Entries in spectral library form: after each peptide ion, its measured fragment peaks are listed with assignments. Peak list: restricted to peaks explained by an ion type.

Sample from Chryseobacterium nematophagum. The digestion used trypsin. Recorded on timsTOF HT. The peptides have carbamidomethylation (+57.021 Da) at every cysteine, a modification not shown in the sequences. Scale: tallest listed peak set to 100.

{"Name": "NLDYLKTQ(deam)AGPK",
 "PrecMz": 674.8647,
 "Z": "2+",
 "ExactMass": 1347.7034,
 "ions": [[228.132, 3, "b2"], [301.186, 7, "y3"], [326.134, 3, "b3-NH3"], [343.162, 13, "b3"], [372.224, 7, "y4"], [392.184, 4, "internal LDY"], [478.233, 4, "a4"], [501.267, 8, "y5"], [506.224, 12, "b4"], [602.315, 46, "y6"], [712.403, 3, "y7-H2O"], [730.410, 54, "y7"], [843.492, 42, "y8"], [977.492, 6, "b8"], [1006.556, 39, "y9"], [1103.575, 4, "y10-H2O"], [1104.553, 7, "y10-NH3"], [1121.585, 100, "y10"], [1234.668, 25, "y11"]]}
Estimated probability: 0.99